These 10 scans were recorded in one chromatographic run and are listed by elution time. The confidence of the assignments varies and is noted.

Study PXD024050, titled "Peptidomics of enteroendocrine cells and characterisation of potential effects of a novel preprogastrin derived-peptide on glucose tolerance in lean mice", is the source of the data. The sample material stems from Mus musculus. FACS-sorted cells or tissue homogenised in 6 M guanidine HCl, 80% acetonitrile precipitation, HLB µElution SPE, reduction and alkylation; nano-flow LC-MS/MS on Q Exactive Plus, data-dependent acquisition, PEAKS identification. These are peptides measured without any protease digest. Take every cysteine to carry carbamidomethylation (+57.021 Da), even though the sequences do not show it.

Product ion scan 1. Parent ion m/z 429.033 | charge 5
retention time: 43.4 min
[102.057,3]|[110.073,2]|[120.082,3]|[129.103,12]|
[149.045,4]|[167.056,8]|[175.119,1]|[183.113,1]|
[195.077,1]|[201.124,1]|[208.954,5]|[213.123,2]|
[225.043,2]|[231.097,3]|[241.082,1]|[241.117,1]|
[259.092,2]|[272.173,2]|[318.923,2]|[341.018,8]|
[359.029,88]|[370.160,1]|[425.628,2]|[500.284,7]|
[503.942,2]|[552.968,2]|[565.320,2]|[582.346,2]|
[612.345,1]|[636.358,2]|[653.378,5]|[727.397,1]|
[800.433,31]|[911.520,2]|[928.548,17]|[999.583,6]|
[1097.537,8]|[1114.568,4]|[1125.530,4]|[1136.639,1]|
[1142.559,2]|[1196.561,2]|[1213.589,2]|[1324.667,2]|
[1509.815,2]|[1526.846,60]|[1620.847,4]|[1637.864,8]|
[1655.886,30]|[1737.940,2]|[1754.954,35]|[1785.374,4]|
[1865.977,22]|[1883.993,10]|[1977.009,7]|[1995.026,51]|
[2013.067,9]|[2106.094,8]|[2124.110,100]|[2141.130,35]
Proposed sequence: KEEVEFRSHAKFAGPRPR (confident)
Theoretical neutral mass: 2140.1290 Da
Intensity explained: 51%
Backbone bonds with an ion: 12 of 17
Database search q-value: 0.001
Residues the ladder does not order: K1-E2, F6-R7, K11-F12, G14-R16
Peaks accounted for: 102.057 (imm E), 110.073 (imm H), 120.082 (imm F), 175.119 (y1), 231.097 (internal-EE-CO), 241.082 (internal-EE-H2O), 241.117 (b2-NH3), 259.092 (internal-EE), 272.173 (y2), 370.160 (b3-NH3), 425.628 (parent-NH3^5), 565.320 (y5-NH3), 582.346 (y5), 612.345 (y11++), 636.358 (y6-NH3), 653.378 (y6), 911.520 (y8-NH3), 928.548 (y8), 999.583 (y9), 1114.568 (a9), 1125.530 (b9-NH3), 1136.639 (y10), 1142.559 (b9), 1196.561 (b10-NH3), 1213.589 (b10), 1324.667 (b11-NH3), 1509.815 (y13-NH3), 1526.846 (y13), 1637.864 (y14-H2O), 1655.886 (y14), 1737.940 (y15-NH3), 1754.954 (y15), 1865.977 (y16-H2O), 1883.993 (y16), 1995.026 (y17-H2O), 2141.130 (parent)

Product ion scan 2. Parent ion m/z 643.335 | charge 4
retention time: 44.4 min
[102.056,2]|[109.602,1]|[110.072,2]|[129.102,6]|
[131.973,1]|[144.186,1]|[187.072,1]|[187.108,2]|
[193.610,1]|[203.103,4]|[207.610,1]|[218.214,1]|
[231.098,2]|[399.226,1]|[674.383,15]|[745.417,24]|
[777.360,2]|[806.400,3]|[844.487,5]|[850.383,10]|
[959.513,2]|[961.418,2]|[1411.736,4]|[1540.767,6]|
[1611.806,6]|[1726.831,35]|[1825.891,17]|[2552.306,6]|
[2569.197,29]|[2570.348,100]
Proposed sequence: SEERRPSPKESKEADVATVRLGE (probable)
Theoretical neutral mass: 2569.3096 Da
Intensity explained: 41%
Backbone bonds with an ion: 6 of 22
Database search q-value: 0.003
Residues the ladder does not order: S1-K12, T18-E23
Peaks accounted for: 102.056 (imm E), 187.072 (y2-H2O), 674.383 (y6), 745.417 (y7), 806.400 (b14++), 844.487 (y8), 959.513 (y9), 1411.736 (b12), 1540.767 (b13), 1611.806 (b14), 1726.831 (b15), 1825.891 (b16)

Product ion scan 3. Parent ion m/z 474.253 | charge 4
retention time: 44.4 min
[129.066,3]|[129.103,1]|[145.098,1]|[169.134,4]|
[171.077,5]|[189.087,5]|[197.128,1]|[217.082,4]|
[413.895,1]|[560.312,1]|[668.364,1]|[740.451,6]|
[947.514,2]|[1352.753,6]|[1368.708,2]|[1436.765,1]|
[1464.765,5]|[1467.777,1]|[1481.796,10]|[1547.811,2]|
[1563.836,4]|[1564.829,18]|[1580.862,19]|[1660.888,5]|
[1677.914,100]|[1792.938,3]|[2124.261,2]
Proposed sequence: TDPVEQRAQEAPRRQL (probable)
Theoretical neutral mass: 1892.9817 Da
Intensity explained: 80%
Backbone bonds with an ion: 6 of 15
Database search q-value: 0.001
Residues the ladder does not order: Q6-E10, A11-L16
Peaks accounted for: 169.134 (internal-PV-CO), 189.087 (a2), 197.128 (internal-PV), 217.082 (b2), 668.364 (y11-NH3++), 740.451 (y6), 1352.753 (y11), 1464.765 (y12-NH3), 1481.796 (y12), 1563.836 (y13-NH3), 1580.862 (y13), 1660.888 (y14-NH3), 1677.914 (y14), 1792.938 (y15)

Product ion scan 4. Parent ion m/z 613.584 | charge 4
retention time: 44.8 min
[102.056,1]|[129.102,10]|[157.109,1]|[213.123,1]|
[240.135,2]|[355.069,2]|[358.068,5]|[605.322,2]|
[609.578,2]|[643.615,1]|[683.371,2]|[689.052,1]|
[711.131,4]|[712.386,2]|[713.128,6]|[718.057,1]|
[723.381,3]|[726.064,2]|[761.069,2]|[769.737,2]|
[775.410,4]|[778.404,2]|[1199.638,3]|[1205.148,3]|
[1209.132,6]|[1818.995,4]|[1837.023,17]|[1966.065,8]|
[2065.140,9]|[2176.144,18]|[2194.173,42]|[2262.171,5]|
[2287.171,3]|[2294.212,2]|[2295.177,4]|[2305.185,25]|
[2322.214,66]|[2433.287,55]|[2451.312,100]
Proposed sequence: KEEVEFRSHAKFAGPRPRGPR (possible)
Peaks accounted for: 102.056 (imm E), 157.109 (y1-H2O), 240.135 (b2-H2O), 689.052 (y18+++), 1818.995 (y16-H2O), 1837.023 (y16), 1966.065 (y17), 2065.140 (y18), 2176.144 (y19-H2O), 2194.173 (y19), 2305.185 (y20-H2O), 2451.312 (parent)

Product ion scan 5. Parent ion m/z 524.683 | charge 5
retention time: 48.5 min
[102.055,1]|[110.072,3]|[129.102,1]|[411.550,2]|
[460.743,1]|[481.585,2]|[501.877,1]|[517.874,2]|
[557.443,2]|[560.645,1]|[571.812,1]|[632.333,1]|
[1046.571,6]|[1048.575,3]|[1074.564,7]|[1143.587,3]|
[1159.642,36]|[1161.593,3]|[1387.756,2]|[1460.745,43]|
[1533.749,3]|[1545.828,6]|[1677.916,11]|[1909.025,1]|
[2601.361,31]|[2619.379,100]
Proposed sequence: RGRGREPGAHSALDTREEKRLLD (possible)
Peaks accounted for: 102.055 (imm E), 110.072 (imm H), 411.550 (b12+++), 460.743 (b9-NH3++), 571.812 (y9-NH3++), 1046.571 (a10), 1074.564 (b10), 1143.587 (b11-H2O), 1159.642 (y9), 1161.593 (b11), 1387.756 (y11), 1460.745 (b14), 1545.828 (y13), 2619.379 (parent)

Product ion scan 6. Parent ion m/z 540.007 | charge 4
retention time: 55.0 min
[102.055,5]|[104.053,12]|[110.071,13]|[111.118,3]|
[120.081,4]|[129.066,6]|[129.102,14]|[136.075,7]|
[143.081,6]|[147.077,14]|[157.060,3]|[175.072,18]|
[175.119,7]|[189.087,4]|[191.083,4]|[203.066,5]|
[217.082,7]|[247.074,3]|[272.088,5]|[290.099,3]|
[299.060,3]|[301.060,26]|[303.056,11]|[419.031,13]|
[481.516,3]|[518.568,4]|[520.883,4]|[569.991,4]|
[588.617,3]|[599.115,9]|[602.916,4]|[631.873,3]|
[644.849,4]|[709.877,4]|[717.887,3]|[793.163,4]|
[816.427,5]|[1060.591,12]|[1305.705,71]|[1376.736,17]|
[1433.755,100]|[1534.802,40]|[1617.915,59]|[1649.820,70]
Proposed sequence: SSDSMDTGAGSIREAGGAFGKR (probable)
Theoretical neutral mass: 2155.9916 Da
Intensity explained: 65%
Backbone bonds with an ion: 8 of 21
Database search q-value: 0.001
Residues the ladder does not order: S4-M5, G10-K21
Peaks accounted for: 102.055 (imm E), 104.053 (imm M), 120.081 (imm F), 129.066 (internal-GA), 147.077 (a2), 157.060 (b2-H2O), 175.072 (b2), 175.119 (y1), 189.087 (internal-DT-CO), 203.066 (internal-SD), 217.082 (internal-DT), 247.074 (internal-MD), 272.088 (b3-H2O), 290.099 (b3), 644.849 (y13-NH3++), 816.427 (y17-H2O++), 1305.705 (y13), 1376.736 (y14), 1433.755 (y15), 1534.802 (y16), 1649.820 (y17)

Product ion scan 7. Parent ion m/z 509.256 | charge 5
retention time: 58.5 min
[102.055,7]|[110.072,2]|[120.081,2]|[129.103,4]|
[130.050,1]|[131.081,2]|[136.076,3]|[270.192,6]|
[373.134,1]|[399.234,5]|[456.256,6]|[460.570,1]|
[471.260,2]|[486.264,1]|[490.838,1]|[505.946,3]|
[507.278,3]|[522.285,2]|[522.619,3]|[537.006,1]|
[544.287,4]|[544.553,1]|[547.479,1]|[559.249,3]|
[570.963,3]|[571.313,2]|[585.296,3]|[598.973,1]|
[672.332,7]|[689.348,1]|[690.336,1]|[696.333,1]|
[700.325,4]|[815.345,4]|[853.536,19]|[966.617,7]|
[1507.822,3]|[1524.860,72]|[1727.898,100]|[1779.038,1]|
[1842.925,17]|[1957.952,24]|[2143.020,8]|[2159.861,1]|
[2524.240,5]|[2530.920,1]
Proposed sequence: RLEGEDDPDRSMKLSFRTRAY (confident)
Theoretical neutral mass: 2541.2394 Da
Intensity explained: 56%
Backbone bonds with an ion: 9 of 20
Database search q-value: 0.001
Residues the ladder does not order: R1-L2, R10-K13, L14-Y21
Peaks accounted for: 102.055 (imm E), 120.081 (imm F), 136.076 (imm Y), 270.192 (b2), 399.234 (b3), 456.256 (b4), 505.946 (y12+++), 507.278 (y8++), 544.287 (y13+++), 585.296 (b5), 672.332 (a6), 696.333 (y17+++), 700.325 (b6), 815.345 (b7), 1727.898 (y14), 1842.925 (y15), 1957.952 (y16)

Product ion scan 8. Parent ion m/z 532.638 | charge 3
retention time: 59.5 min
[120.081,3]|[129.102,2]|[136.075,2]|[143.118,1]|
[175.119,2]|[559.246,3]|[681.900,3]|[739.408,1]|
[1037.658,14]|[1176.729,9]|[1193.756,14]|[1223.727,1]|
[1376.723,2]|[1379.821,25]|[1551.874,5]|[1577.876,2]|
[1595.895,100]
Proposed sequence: TDGEPRARLGALLAR (possible)
Peaks accounted for: 175.119 (y1), 681.900 (y13-NH3++), 739.408 (y14-NH3++), 1176.729 (y11-NH3), 1193.756 (y11), 1379.821 (y13), 1595.895 (parent)

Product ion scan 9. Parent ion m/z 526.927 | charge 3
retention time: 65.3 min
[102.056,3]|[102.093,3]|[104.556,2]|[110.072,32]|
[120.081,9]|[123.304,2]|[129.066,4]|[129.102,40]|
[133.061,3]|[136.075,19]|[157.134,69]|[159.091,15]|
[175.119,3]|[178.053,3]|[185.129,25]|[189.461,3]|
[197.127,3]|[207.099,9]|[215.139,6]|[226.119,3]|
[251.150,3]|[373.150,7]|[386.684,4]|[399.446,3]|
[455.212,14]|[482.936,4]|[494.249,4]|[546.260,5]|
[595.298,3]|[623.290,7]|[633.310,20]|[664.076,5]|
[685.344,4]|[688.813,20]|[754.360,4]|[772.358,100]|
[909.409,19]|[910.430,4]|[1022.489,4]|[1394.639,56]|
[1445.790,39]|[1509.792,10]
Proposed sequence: ALEGWLHPEDRGQA (confident)
Theoretical neutral mass: 1577.7587 Da
Intensity explained: 68%
Backbone bonds with an ion: 7 of 13
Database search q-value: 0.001
Residues the ladder does not order: G4-W5, P8-E9, D10-A14
Peaks accounted for: 102.056 (imm E), 110.072 (imm H), 157.134 (a2), 159.091 (imm W), 185.129 (b2), 251.150 (internal-LH), 373.150 (internal-EGW), 386.684 (y7++), 455.212 (y8++), 494.249 (internal-GWLH), 546.260 (y5), 633.310 (y11++), 688.813 (y12-H2O++), 754.360 (y13++), 772.358 (y7), 909.409 (y8), 1022.489 (y9), 1394.639 (y12)

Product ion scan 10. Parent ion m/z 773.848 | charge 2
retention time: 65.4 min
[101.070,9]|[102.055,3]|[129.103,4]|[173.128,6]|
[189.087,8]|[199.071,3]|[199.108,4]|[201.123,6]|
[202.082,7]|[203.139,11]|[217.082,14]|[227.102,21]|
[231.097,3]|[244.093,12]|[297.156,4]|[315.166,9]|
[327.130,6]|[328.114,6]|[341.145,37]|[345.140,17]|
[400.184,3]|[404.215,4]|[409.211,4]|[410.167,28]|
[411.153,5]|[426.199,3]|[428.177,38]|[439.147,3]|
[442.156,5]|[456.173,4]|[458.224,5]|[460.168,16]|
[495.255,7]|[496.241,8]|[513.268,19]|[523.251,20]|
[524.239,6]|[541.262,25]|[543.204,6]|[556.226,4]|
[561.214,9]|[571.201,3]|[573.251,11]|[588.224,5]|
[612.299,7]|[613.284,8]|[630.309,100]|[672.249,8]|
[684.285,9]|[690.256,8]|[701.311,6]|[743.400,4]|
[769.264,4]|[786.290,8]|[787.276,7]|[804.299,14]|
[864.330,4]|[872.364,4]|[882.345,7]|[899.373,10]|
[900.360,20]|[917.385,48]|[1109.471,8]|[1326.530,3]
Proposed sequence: SEQDTENIPENSLA (confident)
Theoretical neutral mass: 1545.6795 Da
Intensity explained: 74%
Backbone bonds with an ion: 9 of 13
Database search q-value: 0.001
Residues the ladder does not order: S1-E2, P9-E10, N11-S12, L13-A14
Peaks accounted for: 101.070 (imm Q), 102.055 (imm E), 173.128 (internal-SL-CO), 189.087 (a2), 199.071 (b2-H2O), 199.108 (internal-PE-CO), 201.123 (internal-SL), 202.082 (internal-NS), 203.139 (y2), 217.082 (b2), 227.102 (internal-PE), 231.097 (internal-TE), 244.093 (internal-QD), 297.156 (internal-NSL-H2O), 315.166 (internal-NSL), 327.130 (b3-H2O), 328.114 (b3-NH3), 341.145 (internal-PEN), 345.140 (b3), 404.215 (y4), 428.177 (internal-PENS), 442.156 (b4-H2O), 458.224 (internal-TENI), 460.168 (b4), 541.262 (internal-PENSL), 543.204 (b5-H2O), 561.214 (b5), 612.299 (y6-H2O), 613.284 (y6-NH3), 630.309 (y6), 672.249 (b6-H2O), 690.256 (b6), 743.400 (y7), 786.290 (b7-H2O), 787.276 (b7-NH3), 804.299 (b7), 899.373 (b8-H2O), 900.360 (b8-NH3), 917.385 (b8)